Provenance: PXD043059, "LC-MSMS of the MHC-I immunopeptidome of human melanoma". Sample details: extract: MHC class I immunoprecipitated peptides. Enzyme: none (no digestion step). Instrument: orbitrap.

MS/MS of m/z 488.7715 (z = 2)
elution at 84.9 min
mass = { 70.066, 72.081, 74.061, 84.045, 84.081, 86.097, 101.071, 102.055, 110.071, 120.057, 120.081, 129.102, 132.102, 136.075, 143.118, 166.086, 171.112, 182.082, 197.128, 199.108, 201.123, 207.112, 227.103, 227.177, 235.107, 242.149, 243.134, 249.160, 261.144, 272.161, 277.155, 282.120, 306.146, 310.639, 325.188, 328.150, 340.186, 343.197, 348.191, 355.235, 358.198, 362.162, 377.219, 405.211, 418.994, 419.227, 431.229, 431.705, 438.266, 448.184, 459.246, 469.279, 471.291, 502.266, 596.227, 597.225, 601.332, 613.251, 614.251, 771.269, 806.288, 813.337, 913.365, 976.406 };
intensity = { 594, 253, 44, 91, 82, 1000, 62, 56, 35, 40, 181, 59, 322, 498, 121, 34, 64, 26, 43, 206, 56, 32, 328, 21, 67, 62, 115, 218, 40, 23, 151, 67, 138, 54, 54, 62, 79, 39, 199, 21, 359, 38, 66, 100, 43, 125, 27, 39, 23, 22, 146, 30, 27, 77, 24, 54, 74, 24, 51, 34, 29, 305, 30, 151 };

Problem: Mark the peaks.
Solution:
| m/z | ion |
|---|---|
| 70.066 | immonium P |
| 72.081 | immonium V |
| 74.061 | immonium T |
| 84.045 | immonium E-H2O |
| 86.097 | immonium L/I |
| 102.055 | immonium E |
| 132.102 | y1 |
| 136.075 | immonium Y |
| 143.118 | int AV-CO |
| 171.112 | int AV |
| 199.108 | int TP |
| 201.123 | int VT |
| 207.112 | int YA-CO |
| 227.103 | int PE |
| 235.107 | int YA |
| 242.149 | int AAV |
| 243.134 | y2-H2O |
| 249.160 | a2 |
| 261.144 | y2 |
| 272.161 | int AVT |
| 277.155 | b2 |
| 306.146 | int YAA |
| 328.150 | int TPE |
| 340.186 | y3-H2O |
| 343.197 | int AAVT |
| 348.191 | b3 |
| 358.198 | y3 |
| 405.211 | int YAAV |
| 419.227 | b4 |
| 459.246 | y4 |
| 601.332 | b6-H2O |

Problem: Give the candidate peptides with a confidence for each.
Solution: IYAAVTPEL
Probability correct: 99%

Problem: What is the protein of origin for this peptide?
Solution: Polyprenol dehydrogenase (DHRSX, Q8N5I4), residues 278 to 286.

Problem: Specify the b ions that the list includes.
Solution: b2, b3 and b4.